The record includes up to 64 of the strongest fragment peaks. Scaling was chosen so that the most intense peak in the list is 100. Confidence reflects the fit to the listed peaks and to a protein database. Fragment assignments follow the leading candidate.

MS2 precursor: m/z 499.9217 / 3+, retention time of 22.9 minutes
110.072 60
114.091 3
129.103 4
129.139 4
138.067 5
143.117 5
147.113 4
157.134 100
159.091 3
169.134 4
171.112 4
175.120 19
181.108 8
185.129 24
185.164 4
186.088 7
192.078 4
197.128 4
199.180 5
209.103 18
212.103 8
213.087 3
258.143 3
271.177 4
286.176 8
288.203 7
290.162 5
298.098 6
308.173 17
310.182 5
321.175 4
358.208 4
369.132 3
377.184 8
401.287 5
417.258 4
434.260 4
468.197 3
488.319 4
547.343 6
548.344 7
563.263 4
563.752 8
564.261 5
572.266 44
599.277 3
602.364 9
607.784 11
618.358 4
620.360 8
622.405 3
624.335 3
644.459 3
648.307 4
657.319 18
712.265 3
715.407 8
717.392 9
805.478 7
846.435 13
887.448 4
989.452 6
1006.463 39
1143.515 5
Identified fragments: 175.120 -> y1 +R; 288.203 -> y2 +I; 401.287 -> y3 +L; 488.319 -> y4 +S; 602.364 -> y5 +N; 717.392 -> y6 +D; 846.435 -> y7 +E; 1006.463 -> y8 +C[Carbamidomethyl]; 1143.515 -> y9 +H; 572.266 -> y9^2; 607.784 -> y10^2 +A; 657.319 -> y11^2 +V; 185.129 -> b2 +AI; 271.177 -> y2-17; 563.263 -> y9-18^2; 563.752 -> y9-17^2; 599.277 -> y10-17^2; 648.307 -> y11-18^2; 157.134 -> a2; 143.117 -> VA-28 internal; 171.112 -> VA internal; 181.108 -> AH-28 internal; 209.103 -> AH internal; 298.098 -> HC[Carbamidomethyl] internal; 308.173 -> VAH internal; 110.072 -> imm H
Peptide: AIVAHC[Carbamidomethyl]EDNSLIR (99%)
Chemical formula: C62H104N20O21S
Calculated monoisotopic mass: 1496.7406 Da
Mass error: +1.8 ppm
Intensity explained: 71%
Bonds covered: 11 of 12
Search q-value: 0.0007

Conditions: Proteolysis was carried out with trypsin. The spectra come from Q Exactive HF, and fragmentation was by HCD.